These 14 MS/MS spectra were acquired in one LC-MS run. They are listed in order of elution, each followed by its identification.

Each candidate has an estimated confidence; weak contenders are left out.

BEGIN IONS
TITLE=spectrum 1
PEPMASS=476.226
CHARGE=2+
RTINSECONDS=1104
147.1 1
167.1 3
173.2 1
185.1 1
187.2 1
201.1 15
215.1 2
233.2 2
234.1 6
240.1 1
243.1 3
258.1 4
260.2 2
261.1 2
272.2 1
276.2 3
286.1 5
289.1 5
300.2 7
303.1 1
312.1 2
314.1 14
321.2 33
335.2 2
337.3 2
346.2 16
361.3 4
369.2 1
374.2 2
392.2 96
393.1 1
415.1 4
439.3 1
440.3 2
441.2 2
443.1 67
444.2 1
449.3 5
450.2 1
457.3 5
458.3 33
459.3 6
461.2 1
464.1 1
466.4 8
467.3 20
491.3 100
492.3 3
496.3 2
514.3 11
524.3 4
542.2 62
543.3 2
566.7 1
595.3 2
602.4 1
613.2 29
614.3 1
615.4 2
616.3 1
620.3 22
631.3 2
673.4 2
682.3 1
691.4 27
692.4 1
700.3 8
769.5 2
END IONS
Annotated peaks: 234.1 y_2 +SK; 321.2 y_3 +S; 392.2 y_4 +A; 491.3 y_5 +V; 620.3 y_6 +E; 691.4 y_7 +A; 346.2 y_7^2; 261.1 b_2 +EM; 243.1 b_2-H2O; 314.1 b_3-H2O; 443.1 b_4-H2O; 542.2 b_5-H2O; 613.2 b_6-H2O; 700.3 b_7-H2O; 233.2 a_2; 467.3 parent-H2O^2; 393.1 y_4 13C; 444.2 b_4-H2O 13C; 492.3 y_5 13C; 543.3 b_5-H2O 13C; 614.3 b_6-H2O 13C; 692.4 y_7 13C
Top candidate: EMAEVASSK
Estimated probability: 99%
Elemental formula: C38H66N10O16S

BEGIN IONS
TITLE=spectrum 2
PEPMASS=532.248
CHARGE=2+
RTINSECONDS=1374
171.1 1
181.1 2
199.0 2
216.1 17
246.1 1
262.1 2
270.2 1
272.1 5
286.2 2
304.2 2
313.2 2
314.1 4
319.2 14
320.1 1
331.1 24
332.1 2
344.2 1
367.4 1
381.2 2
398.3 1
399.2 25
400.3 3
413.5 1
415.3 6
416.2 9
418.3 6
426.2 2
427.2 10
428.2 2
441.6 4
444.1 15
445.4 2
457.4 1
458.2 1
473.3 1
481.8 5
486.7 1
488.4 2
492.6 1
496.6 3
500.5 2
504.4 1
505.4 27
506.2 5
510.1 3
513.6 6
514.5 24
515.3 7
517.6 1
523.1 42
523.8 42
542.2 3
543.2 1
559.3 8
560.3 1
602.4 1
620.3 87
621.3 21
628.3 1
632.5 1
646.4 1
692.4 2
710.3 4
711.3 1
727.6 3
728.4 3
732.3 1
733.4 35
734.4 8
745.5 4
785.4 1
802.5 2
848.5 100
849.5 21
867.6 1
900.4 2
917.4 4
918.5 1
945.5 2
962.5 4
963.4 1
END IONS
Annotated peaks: 319.2 y_3 +GDK; 418.3 y_4 +V; 505.4 y_5 +S; 620.3 y_6 +D; 733.4 y_7 +I; 848.5 y_8 +D; 962.5 y_9 +N; 481.8 y_9^2; 216.1 b_2 +TN; 331.1 b_3 +D; 444.1 b_4 +I; 559.3 b_5 +D; 745.5 b_7 +SV; 917.4 b_9 +GD; 199.0 b_2-NH3; 313.2 b_3-H2O; 314.1 b_3-NH3; 426.2 b_4-H2O; 427.2 b_4-NH3; 542.2 b_5-NH3; 728.4 b_7-NH3; 416.2 a_4; 523.1 parent-H2O^2; 428.2 b_4-NH3 13C; 506.2 y_5 13C; 543.2 b_5-NH3 13C; 560.3 b_5 13C; 621.3 y_6 13C; 734.4 y_7 13C; 849.5 y_8 13C; 918.5 b_9 13C; 963.4 y_9 13C
Top candidate: TNDIDSVGDK
Estimated probability: 99%
Elemental formula: C42H70N12O20

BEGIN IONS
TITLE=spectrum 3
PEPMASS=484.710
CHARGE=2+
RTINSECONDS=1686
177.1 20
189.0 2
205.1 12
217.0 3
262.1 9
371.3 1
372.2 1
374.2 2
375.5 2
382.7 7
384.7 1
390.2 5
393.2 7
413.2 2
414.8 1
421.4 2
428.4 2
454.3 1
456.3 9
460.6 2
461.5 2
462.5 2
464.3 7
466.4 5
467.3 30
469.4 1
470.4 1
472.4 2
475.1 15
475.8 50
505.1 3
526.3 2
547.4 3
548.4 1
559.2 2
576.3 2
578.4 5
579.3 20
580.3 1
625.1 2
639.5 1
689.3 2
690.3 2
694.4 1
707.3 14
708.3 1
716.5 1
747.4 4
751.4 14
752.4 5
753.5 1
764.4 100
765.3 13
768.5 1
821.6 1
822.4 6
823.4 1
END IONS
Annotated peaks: 393.2 y_3 +MDK; 464.3 y_4 +A; 579.3 y_5 +D; 764.4 y_7 +GQ; 382.7 y_7^2; 456.3 y_8^2 +F; 205.1 b_2 +GF; 390.2 b_4 +GQ; 505.1 b_5 +D; 576.3 b_6 +A; 822.4 b_8 +MD; 747.4 y_7-NH3; 177.1 a_2; 262.1 b_3 or y_2; 707.3 y_6 or b_7; 475.8 parent-H2O^2; 580.3 y_5 13C; 765.3 y_7 13C; 823.4 b_8 13C
Top candidate: GFGQDAMDK
Estimated probability: 99%
Elemental formula: C40H61N11O15S

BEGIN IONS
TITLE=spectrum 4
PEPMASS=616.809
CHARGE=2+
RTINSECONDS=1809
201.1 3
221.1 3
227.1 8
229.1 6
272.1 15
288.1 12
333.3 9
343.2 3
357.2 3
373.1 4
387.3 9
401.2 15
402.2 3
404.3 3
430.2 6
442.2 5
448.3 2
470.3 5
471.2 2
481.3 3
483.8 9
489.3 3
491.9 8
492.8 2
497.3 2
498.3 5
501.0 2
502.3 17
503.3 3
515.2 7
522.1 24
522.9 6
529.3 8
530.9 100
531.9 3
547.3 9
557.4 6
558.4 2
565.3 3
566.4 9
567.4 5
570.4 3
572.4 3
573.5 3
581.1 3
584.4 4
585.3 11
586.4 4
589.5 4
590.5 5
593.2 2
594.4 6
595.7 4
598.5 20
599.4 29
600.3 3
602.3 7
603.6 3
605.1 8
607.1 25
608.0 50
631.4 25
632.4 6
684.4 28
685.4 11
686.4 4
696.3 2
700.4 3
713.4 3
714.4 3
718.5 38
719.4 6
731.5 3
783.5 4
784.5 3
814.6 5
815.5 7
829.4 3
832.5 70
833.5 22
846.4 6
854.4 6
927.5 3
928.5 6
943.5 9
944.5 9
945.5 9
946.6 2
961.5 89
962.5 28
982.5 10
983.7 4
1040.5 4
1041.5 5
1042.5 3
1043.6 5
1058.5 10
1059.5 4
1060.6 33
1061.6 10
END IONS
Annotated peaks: 288.1 y_2 +IR; 387.3 y_3 +V; 502.3 y_4 +D; 631.4 y_5 +E; 718.5 y_6 +S; 832.5 y_7 +N; 961.5 y_8 +E; 1060.6 y_9 +V; 530.9 y_9^2; 566.4 y_10^2 +A; 272.1 b_3 +TAV; 401.2 b_4 +E; 515.2 b_5 +N; 602.3 b_6 +S; 846.4 b_8 +ED; 945.5 b_9 +V; 1058.5 b_10 +I; 700.4 y_6-H2O; 943.5 y_8-H2O; 497.3 b_5-H2O; 498.3 b_5-NH3; 584.4 b_6-H2O; 585.3 b_6-NH3; 713.4 b_7-H2O; 714.4 b_7-NH3; 927.5 b_9-H2O; 928.5 b_9-NH3; 1040.5 b_10-H2O; 1041.5 b_10-NH3; 608.0 parent-H2O^2; 402.2 b_4 13C; 503.3 y_4 13C; 586.4 b_6-NH3 13C; 632.4 y_5 13C; 719.4 y_6 13C; 833.5 y_7 13C; 946.6 b_9 13C; 962.5 y_8 13C; 1059.5 b_10 13C; 1061.6 y_9 13C
Top candidate: TAVENSEDVIR
Estimated probability: 99%
Elemental formula: C50H85N15O21

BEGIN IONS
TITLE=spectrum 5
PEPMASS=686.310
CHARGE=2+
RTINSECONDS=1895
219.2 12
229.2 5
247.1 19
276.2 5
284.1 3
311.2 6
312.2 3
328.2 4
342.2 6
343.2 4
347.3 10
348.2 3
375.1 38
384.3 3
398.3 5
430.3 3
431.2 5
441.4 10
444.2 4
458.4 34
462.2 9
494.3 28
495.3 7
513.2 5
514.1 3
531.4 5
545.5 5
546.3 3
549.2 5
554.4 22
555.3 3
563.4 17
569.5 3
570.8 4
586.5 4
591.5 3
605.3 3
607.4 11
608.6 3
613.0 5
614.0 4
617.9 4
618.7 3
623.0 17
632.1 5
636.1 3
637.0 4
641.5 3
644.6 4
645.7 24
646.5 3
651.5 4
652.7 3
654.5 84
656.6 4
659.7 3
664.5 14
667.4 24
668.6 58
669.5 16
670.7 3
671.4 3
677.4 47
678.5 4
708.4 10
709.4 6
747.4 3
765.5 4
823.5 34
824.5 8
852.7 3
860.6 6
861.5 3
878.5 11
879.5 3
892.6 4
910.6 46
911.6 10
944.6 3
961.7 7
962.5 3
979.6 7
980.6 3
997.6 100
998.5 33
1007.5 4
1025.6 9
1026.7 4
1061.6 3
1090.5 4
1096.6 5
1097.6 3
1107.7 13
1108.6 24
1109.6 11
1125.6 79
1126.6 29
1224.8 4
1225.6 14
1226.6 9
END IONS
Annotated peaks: 276.2 y_2 +EK; 494.3 y_4 +M(+15.99)A; 607.4 y_5 +I; 708.4 y_6 +T; 823.5 y_7 +D; 910.6 y_8 +S; 997.6 y_9 +S; 1125.6 y_10 +Q; 563.4 y_10^2; 247.1 b_2 +M(+15.99)V; 375.1 b_3 +Q; 462.2 b_4 +S; 549.2 b_5 +S; 664.5 b_6 +D; 878.5 b_8 +TI; 1025.6 b_9 +M(+15.99); 1096.6 b_10 +A; 1225.6 b_11 +E; 979.6 y_9-H2O; 1108.6 y_10-NH3; 554.4 y_10-H2O^2; 229.2 b_2-H2O; 444.2 b_4-H2O; 531.4 b_5-H2O; 747.4 b_7-H2O; 860.6 b_8-H2O; 1007.5 b_9-H2O; 219.2 a_2; 347.3 y_3 or a_3; 677.4 parent-H2O^2; 495.3 y_4 13C; 608.6 y_5 13C; 824.5 y_7 13C; 879.5 b_8 13C; 911.6 y_8 13C; 980.6 y_9-H2O 13C; 998.5 y_9 13C; 1026.7 b_9 13C; 1097.6 b_10 13C; 1109.6 y_10-NH3 13C; 1126.6 y_10 13C; 1226.6 b_11 13C
Top candidate: M(+15.99)VQSSDTIM(+15.99)AEK
Estimated probability: 99%
Elemental formula: C54H94N14O23S2

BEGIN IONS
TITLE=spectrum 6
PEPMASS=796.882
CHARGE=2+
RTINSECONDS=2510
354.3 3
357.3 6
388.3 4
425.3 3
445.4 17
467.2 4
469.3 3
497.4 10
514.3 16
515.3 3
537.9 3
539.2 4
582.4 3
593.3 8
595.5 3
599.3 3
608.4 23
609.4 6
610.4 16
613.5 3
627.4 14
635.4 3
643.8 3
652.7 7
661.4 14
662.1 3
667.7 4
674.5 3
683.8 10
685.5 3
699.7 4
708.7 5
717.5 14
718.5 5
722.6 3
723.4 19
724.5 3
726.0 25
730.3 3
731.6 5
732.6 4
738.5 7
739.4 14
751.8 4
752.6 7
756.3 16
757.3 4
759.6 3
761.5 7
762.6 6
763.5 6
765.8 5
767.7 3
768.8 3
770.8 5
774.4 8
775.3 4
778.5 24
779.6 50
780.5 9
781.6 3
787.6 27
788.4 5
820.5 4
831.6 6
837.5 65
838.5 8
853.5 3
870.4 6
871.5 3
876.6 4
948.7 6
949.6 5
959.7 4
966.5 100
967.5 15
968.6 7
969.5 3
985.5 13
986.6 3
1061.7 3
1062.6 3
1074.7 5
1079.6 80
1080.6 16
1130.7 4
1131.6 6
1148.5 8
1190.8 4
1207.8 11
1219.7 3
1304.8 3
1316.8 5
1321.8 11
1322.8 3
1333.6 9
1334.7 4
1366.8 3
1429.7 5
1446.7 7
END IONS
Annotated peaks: 388.3 y_4; 445.4 y_5 +G; 608.4 y_6 +Y; 723.4 y_7 +D; 837.5 y_8 +N; 966.5 y_9 +E; 1079.6 y_10 +L; 1207.8 y_11 +Q; 1321.8 y_12 +N; 661.4 y_12^2; 726.0 y_13^2 +E; 514.3 b_5; 627.4 b_6 +L; 756.3 b_7 +E; 870.4 b_8 +N; 985.5 b_9 +D; 1148.5 b_10 +Y; 1333.6 b_13 +GGA; 1446.7 b_14 +L; 820.5 y_8-NH3; 1062.6 y_10-NH3; 497.4 b_5-NH3; 610.4 b_6-NH3; 739.4 b_7-NH3; 853.5 b_8-NH3; 1429.7 b_14-NH3; 599.3 a_6; 515.3 b_5 13C; 724.5 y_7 13C; 757.3 b_7 13C; 838.5 y_8 13C; 871.5 b_8 13C; 986.6 b_9 13C; 1080.6 y_10 13C; 1322.8 y_12 13C; 1334.7 b_13 13C
Top candidate: AAENQLENDYGGALK
Estimated probability: 99%
Elemental formula: C67H105N19O26

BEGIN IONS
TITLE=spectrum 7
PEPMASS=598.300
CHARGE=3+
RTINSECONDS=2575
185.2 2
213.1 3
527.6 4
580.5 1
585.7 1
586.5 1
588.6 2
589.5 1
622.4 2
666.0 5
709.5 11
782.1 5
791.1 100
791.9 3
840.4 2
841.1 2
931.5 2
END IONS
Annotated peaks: 666.0 y_12^2; 709.5 y_13^2 +S; 791.1 y_14^2 +Y; 840.4 y_15^2 +V; 213.1 b_2 +IV; 782.1 y_14-H2O^2
Top candidate: IVYSSDAYDGHLVTPR
Estimated probability: 90%
Elemental formula: C80H121N21O26

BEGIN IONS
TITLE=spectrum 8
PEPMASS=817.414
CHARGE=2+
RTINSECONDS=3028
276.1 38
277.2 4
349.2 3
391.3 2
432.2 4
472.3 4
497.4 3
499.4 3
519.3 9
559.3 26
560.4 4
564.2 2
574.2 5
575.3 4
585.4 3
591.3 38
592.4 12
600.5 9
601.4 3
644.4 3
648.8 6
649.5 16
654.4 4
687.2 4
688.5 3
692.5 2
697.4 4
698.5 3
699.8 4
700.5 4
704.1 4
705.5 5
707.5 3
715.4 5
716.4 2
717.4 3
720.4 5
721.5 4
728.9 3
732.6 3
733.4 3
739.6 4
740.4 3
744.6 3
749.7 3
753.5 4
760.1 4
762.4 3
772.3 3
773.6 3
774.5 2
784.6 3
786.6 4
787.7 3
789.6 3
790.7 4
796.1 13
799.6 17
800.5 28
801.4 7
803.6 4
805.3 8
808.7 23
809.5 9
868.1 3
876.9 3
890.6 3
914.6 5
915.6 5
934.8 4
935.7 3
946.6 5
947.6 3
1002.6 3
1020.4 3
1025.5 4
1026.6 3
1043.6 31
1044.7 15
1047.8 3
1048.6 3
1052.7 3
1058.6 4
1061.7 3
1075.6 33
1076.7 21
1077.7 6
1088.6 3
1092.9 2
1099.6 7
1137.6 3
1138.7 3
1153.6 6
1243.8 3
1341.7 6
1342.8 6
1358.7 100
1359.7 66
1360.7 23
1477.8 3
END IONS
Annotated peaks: 276.1 y_2 +TR; 391.3 y_3 +D; 559.3 y_5 +PA; 688.5 y_6 +E; 914.6 y_8 +II; 1043.6 y_9 +E; 1477.8 y_13; 591.3 b_5; 720.4 b_6 +E; 946.6 b_8 +II; 1075.6 b_9 +E; 1243.8 b_11 +PA; 1358.7 b_12 +D; 1025.5 y_9-H2O; 574.2 b_5-NH3; 1058.6 b_9-NH3; 1341.7 b_12-NH3; 349.2 a_3; 808.7 parent-H2O^2; 560.4 y_5 13C; 592.4 b_5 13C; 947.6 b_8 13C; 1044.7 y_9 13C; 1076.7 b_9 13C; 1359.7 b_12 13C
Top candidate: RGYVDEIIEPADTR
Estimated probability: 99%
Elemental formula: C70H112N20O25

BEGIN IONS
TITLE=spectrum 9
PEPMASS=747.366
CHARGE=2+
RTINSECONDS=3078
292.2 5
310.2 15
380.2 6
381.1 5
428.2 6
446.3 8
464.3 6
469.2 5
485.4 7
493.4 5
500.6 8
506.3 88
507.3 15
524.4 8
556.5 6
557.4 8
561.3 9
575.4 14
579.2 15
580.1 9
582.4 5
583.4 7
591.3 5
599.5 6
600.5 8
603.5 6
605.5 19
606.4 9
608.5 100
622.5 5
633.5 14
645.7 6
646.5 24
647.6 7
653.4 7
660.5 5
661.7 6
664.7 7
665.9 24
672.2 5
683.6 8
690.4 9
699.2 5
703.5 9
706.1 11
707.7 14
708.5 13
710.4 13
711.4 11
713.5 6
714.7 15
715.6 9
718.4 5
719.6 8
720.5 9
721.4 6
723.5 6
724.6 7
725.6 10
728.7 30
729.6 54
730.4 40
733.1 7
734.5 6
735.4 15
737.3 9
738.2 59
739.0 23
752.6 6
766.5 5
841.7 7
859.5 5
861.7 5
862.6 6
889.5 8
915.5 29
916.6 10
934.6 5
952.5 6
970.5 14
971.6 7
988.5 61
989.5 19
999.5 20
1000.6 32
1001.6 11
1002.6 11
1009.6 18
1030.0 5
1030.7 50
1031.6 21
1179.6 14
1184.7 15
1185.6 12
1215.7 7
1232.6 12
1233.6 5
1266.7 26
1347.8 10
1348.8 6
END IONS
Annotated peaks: 310.2 y_2 +YK; 506.3 y_4 +PV; 605.5 y_5 +V; 752.6 y_6 +F; 915.5 y_7 +Y; 1030.7 y_8 +D; 1215.7 y_10 +GK; 608.5 y_10^2; 464.3 b_4; 579.2 b_5 +D; 889.5 b_7 +YF; 988.5 b_8 +V; 1184.7 b_10 +PV; 1347.8 b_11 +Y; 292.2 y_2-H2O; 734.5 y_6-H2O; 446.3 b_4-H2O; 561.3 b_5-H2O; 970.5 b_8-H2O; 738.2 parent-H2O^2; 507.3 y_4 13C; 606.4 y_5 13C; 916.6 y_7 13C; 989.5 b_8 13C; 1031.6 y_8 13C; 1185.6 b_10 13C; 1348.8 b_11 13C
Top candidate: YDGKDYFVPVYK
Estimated probability: 99%
Elemental formula: C73H100N14O20

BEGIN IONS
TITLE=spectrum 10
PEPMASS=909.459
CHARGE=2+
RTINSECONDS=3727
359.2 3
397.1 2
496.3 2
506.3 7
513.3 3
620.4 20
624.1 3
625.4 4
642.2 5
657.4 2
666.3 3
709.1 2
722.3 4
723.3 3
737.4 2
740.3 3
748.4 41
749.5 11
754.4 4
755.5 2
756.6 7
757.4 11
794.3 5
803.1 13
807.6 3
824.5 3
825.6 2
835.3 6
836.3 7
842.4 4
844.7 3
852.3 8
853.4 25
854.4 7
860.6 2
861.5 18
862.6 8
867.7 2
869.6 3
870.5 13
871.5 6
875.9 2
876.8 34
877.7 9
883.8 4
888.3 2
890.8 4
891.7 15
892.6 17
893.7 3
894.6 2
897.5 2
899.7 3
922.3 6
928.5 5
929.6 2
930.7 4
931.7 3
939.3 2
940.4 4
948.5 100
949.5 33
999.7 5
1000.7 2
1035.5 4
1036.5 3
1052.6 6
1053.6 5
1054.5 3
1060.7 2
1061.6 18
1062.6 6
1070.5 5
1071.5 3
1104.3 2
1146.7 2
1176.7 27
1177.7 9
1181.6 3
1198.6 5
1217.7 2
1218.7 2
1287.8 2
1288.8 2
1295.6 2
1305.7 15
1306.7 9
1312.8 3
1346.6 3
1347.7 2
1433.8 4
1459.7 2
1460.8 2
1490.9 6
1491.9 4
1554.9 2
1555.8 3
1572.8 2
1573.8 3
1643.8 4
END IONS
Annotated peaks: 359.2 y_3 +IAR; 506.3 y_4 +F; 620.4 y_5 +N; 748.4 y_6 +Q; 861.5 y_7 +I; 948.5 y_8 +S; 1061.6 y_9 +I; 1176.7 y_10 +D; 1305.7 y_11 +E; 1433.8 y_12 +Q; 1490.9 y_13 +G; 803.1 y_14^2 +N; 513.3 b_5; 642.2 b_6 +E; 757.4 b_7 +D; 870.5 b_8 +I; 1070.5 b_10 +SI; 1198.6 b_11 +Q; 1459.7 b_13 +NF; 1572.8 b_14 +I; 1643.8 b_15 +A; 1287.8 y_11-H2O; 496.3 b_5-NH3; 625.4 b_6-NH3; 740.3 b_7-NH3; 852.3 b_8-H2O; 853.4 b_8-NH3; 939.3 b_9-H2O; 940.4 b_9-NH3; 1052.6 b_10-H2O; 1181.6 b_11-NH3; 1295.6 b_12-NH3; 1555.8 b_14-NH3; 842.4 a_8; 749.5 y_6 13C; 854.4 b_8-NH3 13C; 862.6 y_7 13C; 871.5 b_8 13C; 949.5 y_8 13C; 1062.6 y_9 13C; 1071.5 b_10 13C; 1177.7 y_10 13C; 1306.7 y_11 13C; 1460.8 b_13 13C; 1491.9 y_13 13C; 1573.8 b_14 13C
Top candidate: VNNGQEDISIQNFIAR
Estimated probability: 99%
Elemental formula: C77H124N24O27

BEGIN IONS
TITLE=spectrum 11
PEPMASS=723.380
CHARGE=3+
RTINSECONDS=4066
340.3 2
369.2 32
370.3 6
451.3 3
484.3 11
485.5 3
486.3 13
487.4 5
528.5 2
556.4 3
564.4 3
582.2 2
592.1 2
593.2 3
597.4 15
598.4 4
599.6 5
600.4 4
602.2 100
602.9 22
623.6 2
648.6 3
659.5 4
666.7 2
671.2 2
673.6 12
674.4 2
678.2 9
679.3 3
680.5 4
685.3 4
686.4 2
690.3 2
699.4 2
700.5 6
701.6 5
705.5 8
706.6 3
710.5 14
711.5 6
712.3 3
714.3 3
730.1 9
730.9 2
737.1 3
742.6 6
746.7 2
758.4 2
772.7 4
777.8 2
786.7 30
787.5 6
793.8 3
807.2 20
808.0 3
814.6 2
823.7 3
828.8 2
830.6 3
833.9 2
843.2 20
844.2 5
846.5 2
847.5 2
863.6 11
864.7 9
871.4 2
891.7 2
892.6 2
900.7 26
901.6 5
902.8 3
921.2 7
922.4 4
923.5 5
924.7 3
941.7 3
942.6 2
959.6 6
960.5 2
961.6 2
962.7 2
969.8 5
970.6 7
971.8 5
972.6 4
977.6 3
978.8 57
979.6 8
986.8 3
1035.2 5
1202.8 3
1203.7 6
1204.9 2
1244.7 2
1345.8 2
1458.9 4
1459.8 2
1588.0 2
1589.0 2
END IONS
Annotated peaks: 369.2 y_3 +PPR; 484.3 y_4 +D; 597.4 y_5 +L; 710.5 y_6 +I; 823.7 y_7 +I; 986.8 y_8 +Y; 678.2 y_11^2 +RPD; 742.6 y_12^2 +E; 807.2 y_13^2 +E; 863.6 y_14^2 +I; 921.2 y_15^2 +D; 978.8 y_16^2 +D; 1035.2 y_17^2 +L; 556.4 b_5; 685.3 b_6 +E; 814.6 b_7 +E; 970.6 b_8 +R; 1345.8 b_11 +PDY; 673.6 b_11^2; 1458.9 b_12 +I; 730.1 b_12^2; 786.7 b_13^2 +I; 843.2 b_14^2 +L; 900.7 b_15^2 +D; 370.3 y_3 13C; 485.5 y_4 13C; 598.4 y_5 13C; 686.4 b_6 13C; 711.5 y_6 13C; 971.8 b_8 13C; 1459.8 b_12 13C
Top candidate: VLDDIEERPDYIILDPPR
Estimated probability: 99%
Elemental formula: C97H154N24O32

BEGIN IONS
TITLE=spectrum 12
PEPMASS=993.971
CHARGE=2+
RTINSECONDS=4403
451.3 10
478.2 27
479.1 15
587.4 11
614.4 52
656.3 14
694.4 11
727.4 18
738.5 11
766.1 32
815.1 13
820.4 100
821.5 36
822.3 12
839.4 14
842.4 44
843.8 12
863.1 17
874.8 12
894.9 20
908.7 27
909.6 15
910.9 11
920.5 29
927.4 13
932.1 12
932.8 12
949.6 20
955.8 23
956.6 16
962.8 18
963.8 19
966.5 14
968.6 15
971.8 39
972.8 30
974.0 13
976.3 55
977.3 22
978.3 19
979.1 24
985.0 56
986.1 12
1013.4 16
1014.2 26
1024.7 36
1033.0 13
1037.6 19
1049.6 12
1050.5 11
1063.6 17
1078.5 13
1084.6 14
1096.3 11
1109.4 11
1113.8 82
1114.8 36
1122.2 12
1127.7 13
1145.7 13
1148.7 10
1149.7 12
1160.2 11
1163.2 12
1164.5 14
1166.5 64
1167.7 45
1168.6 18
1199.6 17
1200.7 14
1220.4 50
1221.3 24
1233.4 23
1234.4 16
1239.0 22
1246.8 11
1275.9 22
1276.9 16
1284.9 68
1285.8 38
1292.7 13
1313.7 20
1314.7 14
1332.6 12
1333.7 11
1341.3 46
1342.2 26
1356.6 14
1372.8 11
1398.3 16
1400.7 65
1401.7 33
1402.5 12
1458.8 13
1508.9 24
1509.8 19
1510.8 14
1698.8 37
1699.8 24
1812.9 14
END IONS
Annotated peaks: 451.3 y_3 +EFR; 614.4 y_4 +Y; 727.4 y_5 +I; 842.4 y_6 +D; 1084.6 y_8 +EI; 1199.6 y_9 +D; 1313.7 y_10 +N; 1400.7 y_11 +S; 815.1 y_13^2 +DI; 587.4 b_6; 1145.7 b_11; 1812.9 b_16; 656.3 b_7-H2O; 1356.6 b_13-NH3; 985.0 parent-H2O^2; 1200.7 y_9 13C; 1314.7 y_10 13C; 1401.7 y_11 13C
Top candidate: LSASDISNDEIDIYEFR
Estimated probability: 99%
Elemental formula: C86H131N21O33

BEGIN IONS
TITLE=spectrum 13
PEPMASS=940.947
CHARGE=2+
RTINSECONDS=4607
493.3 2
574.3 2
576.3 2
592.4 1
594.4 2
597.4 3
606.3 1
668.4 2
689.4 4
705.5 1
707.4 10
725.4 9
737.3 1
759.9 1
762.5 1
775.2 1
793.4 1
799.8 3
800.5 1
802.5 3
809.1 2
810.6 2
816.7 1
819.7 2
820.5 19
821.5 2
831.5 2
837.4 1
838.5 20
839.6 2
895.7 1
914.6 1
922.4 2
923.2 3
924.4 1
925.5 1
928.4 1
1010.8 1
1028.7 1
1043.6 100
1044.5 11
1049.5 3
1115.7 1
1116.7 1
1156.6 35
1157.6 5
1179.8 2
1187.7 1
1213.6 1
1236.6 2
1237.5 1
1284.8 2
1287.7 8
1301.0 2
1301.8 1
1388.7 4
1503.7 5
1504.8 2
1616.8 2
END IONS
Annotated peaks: 597.4 y_5; 668.4 y_6 +A; 831.5 y_7 +Y; 1043.6 y_9 +PD; 1156.6 y_10 +L; 1287.7 y_11 +M; 1388.7 y_12 +T; 1503.7 y_13 +D; 493.3 b_4; 594.4 b_5 +T; 725.4 b_6 +M; 838.5 b_7 +L; 1213.6 b_10 +PDY; 707.4 b_6-H2O; 820.5 b_7-H2O; 810.6 a_7; 821.5 b_7-H2O 13C; 839.6 b_7 13C; 1044.5 y_9 13C; 1157.6 y_10 13C
Top candidate: TYLDTMLPDYAGYMVK
Estimated probability: 99%
Elemental formula: C86H129N17O26S2

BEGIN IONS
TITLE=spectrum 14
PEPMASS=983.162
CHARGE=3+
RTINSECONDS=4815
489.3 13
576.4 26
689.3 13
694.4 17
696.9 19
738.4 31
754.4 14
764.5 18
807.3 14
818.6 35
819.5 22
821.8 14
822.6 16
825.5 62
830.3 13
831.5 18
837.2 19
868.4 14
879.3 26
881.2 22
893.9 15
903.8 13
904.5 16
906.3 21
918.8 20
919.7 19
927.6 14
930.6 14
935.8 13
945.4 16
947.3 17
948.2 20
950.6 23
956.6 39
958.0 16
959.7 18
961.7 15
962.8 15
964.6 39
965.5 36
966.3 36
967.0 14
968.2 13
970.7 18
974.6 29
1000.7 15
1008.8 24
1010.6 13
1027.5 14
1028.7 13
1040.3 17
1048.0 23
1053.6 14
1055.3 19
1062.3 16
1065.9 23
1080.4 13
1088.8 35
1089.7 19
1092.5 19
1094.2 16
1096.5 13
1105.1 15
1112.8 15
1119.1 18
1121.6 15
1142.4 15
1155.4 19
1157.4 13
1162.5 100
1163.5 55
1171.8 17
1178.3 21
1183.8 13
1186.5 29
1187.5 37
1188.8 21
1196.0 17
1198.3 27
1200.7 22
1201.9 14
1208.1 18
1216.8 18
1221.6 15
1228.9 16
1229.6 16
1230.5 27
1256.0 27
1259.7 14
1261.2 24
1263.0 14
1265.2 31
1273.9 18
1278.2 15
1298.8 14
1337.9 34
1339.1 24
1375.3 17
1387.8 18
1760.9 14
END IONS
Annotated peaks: 489.3 y_5; 576.4 y_6 +S; 689.3 y_7 +L; 818.6 y_8 +E; 974.6 y_10 +GV; 1088.8 y_11 +N; 903.8 y_17^2; 1062.3 y_20^2 +MAD; 1119.1 y_21^2 +I; 825.5 b_8; 956.6 b_9 +M; 1027.5 b_10 +A; 831.5 b_15^2; 1760.9 b_16 +V; 881.2 b_16^2; 930.6 b_17^2 +V; 1065.9 b_20^2 +NGV; 1230.5 b_23^2 +ELS; 1273.9 b_24^2 +S; 1337.9 b_26^2 +GA; 694.4 b_7-H2O; 819.5 y_8 13C; 1089.7 y_11 13C
Top candidate: GEVDPLTIMADQYDLVVNGVELSSGAVR
Estimated probability: 90%
Elemental formula: C127H207N33O45S

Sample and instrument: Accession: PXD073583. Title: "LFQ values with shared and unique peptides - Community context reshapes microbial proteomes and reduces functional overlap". Synthetic consortia of gut-derived bacteria were grown as single cultures, pairwise cultures and four-member communities in YCFA medium with wheat straw fiber or fructose as the carbon source. Proteomes of cell pellets and supernatants were profiled to test how community partners, versus carbon source, shape each species' protein abundance and functional overlap. Recorded for this sample: medium: YCFA medium. Protease used: trypsin. Fragmentation technique: CID. The fragment scans are low resolution (about ±0.5 m/z).